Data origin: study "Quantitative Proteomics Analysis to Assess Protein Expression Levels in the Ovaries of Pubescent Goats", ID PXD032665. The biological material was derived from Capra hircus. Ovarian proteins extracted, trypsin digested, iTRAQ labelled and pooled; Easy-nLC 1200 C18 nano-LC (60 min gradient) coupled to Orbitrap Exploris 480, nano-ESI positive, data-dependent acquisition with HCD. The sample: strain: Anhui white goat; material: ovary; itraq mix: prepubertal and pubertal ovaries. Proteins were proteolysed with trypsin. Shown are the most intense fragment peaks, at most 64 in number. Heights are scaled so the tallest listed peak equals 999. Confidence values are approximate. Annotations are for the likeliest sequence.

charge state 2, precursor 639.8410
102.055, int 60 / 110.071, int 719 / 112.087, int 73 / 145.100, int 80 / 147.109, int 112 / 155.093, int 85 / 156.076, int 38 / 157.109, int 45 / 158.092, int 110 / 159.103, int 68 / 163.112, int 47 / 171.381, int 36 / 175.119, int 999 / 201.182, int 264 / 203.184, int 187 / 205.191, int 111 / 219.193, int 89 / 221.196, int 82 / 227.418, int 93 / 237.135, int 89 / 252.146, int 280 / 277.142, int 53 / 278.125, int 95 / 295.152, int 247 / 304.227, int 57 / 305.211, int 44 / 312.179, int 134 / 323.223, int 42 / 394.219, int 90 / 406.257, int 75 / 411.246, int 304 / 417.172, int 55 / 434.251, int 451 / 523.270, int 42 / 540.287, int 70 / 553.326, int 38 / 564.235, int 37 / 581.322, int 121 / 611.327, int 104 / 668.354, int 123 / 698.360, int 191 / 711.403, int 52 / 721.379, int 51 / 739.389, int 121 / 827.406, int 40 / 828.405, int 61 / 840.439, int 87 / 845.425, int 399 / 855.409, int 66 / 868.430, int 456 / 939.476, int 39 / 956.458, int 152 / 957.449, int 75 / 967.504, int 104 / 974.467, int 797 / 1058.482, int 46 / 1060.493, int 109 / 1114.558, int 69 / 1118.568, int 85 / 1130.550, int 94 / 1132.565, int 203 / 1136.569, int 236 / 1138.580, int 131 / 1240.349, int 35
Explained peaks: 175.12 -> y1; 110.07 -> H immonium; 868.43 -> b5; 434.25 -> b1; 845.43 -> y7; 411.25 -> y3; 295.15 -> y2-NH3; 698.36 -> y6; 312.18 -> y2; 668.35 -> b3; 739.39 -> b4; 581.32 -> b2; 158.09 -> y1-NH3; 611.33 -> y5; 967.50 -> b6; 394.22 -> y3-NH3; 237.14 -> internal-VH; 840.44 -> a5; 406.26 -> a1; 112.09 -> R-NH3 immonium; 540.29 -> y4; 828.41 -> y7-NH3; 102.06 -> E immonium; 721.38 -> b4-H2O; 157.11 -> y1-H2O; 305.21 -> whole tag; 523.27 -> y4-NH3; 827.41 -> y7-H2O; 553.33 -> a2
Putative peptide: (itraq8)-EFSAEVHR [near certain]
PTMs: an iTRAQ 8-plex tag on the N-terminus | Chemical formula: C49[13C]7H87N16[15N]O17 | Calculated mass: 1277.6671 Da | Mass error: +0.3 ppm | Share of listed intensity explained: 57% | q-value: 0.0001 | Precursor neutral mass: 1277.667 Da | Order taken from the database: none